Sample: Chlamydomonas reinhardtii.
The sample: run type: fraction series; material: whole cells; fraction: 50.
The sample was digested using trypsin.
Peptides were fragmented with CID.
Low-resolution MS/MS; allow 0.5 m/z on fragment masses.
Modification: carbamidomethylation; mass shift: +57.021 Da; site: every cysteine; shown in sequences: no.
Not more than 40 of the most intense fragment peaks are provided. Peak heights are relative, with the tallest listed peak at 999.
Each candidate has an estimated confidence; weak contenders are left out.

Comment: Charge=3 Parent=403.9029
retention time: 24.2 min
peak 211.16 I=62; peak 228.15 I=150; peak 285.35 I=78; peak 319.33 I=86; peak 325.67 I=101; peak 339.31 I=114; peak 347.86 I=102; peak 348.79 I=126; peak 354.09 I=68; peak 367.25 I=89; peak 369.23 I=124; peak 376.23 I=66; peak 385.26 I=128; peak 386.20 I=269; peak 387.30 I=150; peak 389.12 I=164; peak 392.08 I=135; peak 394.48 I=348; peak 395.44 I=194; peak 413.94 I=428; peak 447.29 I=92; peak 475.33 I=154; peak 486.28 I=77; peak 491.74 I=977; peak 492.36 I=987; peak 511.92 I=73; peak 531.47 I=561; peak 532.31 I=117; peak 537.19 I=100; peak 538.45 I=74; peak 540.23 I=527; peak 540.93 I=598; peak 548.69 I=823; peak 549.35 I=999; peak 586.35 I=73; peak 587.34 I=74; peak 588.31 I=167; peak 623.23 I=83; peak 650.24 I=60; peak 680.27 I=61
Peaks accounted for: 475.33 is y4, 588.31 is y5, 413.94 is y7 2+, 491.74 is y9 2+, 548.69 is y10 2+, 228.15 is b2, 285.35 is b3, 211.16 is b2-NH3, 367.25 is b4-NH3
Possible identities:
- INGVTHINLTK: high
Modified residues: none; Molecular formula: C53H92N16O16; Protein: Adenylosuccinate synthetase, chloroplastic (PURA, A8IW34); Stretches of unproven order: T5-H6, N8-K11